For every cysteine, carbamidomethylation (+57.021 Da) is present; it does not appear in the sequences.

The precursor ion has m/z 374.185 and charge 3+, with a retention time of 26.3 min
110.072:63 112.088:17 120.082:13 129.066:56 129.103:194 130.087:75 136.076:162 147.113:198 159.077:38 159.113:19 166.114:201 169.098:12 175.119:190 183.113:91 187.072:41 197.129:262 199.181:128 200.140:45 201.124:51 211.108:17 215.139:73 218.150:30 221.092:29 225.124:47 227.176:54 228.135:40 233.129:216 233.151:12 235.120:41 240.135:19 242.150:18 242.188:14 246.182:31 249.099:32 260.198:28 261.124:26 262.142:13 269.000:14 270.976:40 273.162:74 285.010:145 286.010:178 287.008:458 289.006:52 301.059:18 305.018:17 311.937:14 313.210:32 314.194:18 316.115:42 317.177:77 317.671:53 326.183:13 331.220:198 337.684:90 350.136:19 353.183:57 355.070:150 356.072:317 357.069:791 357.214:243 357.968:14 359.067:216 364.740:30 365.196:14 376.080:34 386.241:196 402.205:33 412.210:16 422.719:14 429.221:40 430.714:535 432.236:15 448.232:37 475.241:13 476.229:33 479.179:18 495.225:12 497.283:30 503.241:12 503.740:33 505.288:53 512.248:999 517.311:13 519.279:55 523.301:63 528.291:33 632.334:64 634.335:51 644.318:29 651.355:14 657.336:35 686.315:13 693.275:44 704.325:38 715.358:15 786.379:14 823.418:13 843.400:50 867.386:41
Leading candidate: PYGEEVDRR
Posterior probability: 0.99
Molecular formula: C47H73N15O17 | Calculated monoisotopic mass: 1119.5309 Da | Share of listed intensity explained: 35% | Protein match: Protein transport protein Sec16A (SEC16A, O15027) | Position in protein: 1338-1346 | Taxon: Homo sapiens | Neutral mass: 1119.533 Da | Stretches of unproven order: V6-D7
Peak identities: 512.248: y8(2+), 430.714: y7(2+), 233.129: a2, 166.114: y2(2+), 331.220: y2, 175.119: y1, 136.076: imm(Y), 337.684: y5(2+), 273.162: y4(2+), 843.400: y7-NH3, 316.115: GEE internal, 429.221: y3-NH3, 657.336: y5-NH3, 528.291: y4-NH3, 402.205: y6(2+), 313.210: y2-H2O, 261.124: b2, 350.136: YGE internal, 479.179: YGEE internal, 314.194: y2-NH3, 112.088: imm(R-NH3), 786.379: y6-NH3, 503.241: y8-H2O(2+)

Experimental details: Taxon: Homo sapiens. The experiment used HCD for fragmentation.